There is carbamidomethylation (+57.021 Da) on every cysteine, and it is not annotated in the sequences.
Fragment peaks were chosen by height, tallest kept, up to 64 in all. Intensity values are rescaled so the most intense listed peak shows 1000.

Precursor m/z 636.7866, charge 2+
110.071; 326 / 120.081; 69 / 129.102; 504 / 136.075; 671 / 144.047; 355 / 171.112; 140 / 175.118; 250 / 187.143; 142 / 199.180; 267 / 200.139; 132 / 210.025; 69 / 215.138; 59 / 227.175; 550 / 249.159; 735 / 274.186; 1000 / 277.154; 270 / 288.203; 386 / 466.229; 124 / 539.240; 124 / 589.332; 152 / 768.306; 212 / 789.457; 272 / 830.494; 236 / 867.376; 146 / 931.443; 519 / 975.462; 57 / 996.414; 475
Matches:
1. YLEVNDGFCR [99%]
PTMs: only the fixed ones
Monoisotopic mass: 1271.5605 Da
Mass error: -1.4 ppm
Intensity explained: 36%
Backbone bonds with an ion: 5 of 9
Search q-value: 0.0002
Matched peaks:
immonium F	120.081
immonium Y	136.075
y1	175.118
a2	249.159
b2	277.154
y4	539.240
y6	768.306
y7	867.376
y8	996.414

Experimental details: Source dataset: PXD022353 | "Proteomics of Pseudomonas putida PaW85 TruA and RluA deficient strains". The material is from Pseudomonas putida KT2440. The study asks how loss of the tRNA pseudouridine synthases TruA or RluA changes the proteome of Pseudomonas putida, in relation to an elevated mutation frequency. Wild-type, truA deletion and rluA deletion strains were grown in three independent cultures each to mid-log phase and compared by label-free whole-cell proteomics. Experimental condition: strain: PaW85 (KT2440 isogenic); material: whole cells; genotype: wild type; medium: M9 glucose + casamino acids; time: mid-log phase. Digest: trypsin. Instrument: LTQ Orbitrap XL.